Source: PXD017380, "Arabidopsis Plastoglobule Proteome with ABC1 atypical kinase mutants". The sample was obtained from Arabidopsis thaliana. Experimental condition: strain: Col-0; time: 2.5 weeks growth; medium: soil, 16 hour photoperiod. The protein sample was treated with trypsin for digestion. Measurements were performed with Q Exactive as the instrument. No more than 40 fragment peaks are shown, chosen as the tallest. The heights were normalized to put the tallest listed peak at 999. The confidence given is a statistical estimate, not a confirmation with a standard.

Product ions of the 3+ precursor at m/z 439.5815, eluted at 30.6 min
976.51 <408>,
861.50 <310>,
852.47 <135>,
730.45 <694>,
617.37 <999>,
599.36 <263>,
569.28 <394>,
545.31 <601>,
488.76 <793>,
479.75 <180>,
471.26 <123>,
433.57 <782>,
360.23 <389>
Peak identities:
  360.23 y4
  617.37 y6
  730.45 y7
  861.50 y8
  976.51 y9
  488.76 y9++
  545.31 y10++
  599.36 y6-H2O
  479.75 y9-H2O++
  569.28 b5-H2O
  433.57 p-H2O+++
Best candidate: QVLDMIEKGGVK - firm, 99%
Error: +4.3 ppm | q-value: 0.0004 | Precursor neutral mass: 1315.723 Da | Order not shown by the fragments: Q1-V2, E7-K8, G9-K12